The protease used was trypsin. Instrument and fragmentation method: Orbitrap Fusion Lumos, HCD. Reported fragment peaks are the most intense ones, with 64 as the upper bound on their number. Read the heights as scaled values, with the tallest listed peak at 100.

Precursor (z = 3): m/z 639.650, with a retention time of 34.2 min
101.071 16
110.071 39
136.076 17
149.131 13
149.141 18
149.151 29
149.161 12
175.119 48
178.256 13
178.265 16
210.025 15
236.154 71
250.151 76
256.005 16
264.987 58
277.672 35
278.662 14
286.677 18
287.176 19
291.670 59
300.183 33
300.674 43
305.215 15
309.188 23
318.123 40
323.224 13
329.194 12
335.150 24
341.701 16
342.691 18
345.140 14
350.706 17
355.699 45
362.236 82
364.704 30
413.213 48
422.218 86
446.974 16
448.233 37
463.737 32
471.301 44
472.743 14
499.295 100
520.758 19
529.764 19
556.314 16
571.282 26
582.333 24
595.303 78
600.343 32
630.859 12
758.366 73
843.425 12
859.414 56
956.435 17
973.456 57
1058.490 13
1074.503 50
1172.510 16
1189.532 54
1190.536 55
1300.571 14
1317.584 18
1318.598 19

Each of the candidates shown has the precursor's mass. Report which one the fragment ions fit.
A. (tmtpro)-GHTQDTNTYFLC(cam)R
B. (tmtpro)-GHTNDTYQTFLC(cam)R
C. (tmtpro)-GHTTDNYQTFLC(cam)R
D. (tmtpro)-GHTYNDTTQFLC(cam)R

A. b and y ions matched in the spectrum: 20 for A, 10 for B, 10 for C and 10 for D.

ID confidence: 99%
Matched peaks:
101.071: immonium Q
110.071: immonium H
136.076: immonium Y
175.119: y1
250.151: b2++
291.670: b3-H2O++
300.674: b3++
305.215: intact tag
318.123: y2-NH3
335.150: y2
345.140: int. TQD
355.699: b4-H2O++
362.236: b1
364.704: b4++
413.213: b5-H2O++
422.218: b5++
448.233: y3
463.737: b6-H2O++
471.301: a2
472.743: b6++
499.295: b2
520.758: b7-H2O++
529.764: b7++
571.282: b8-H2O++
582.333: b3-H2O
595.303: y4
600.343: b3
758.366: y5
843.425: b5
859.414: y6
956.435: y7-NH3
973.456: y7
1074.503: y8
1172.510: y9-NH3
1189.532: y9
1190.536: y9 iso1
1300.571: y10-NH3
1317.584: y10
1318.598: y10 iso1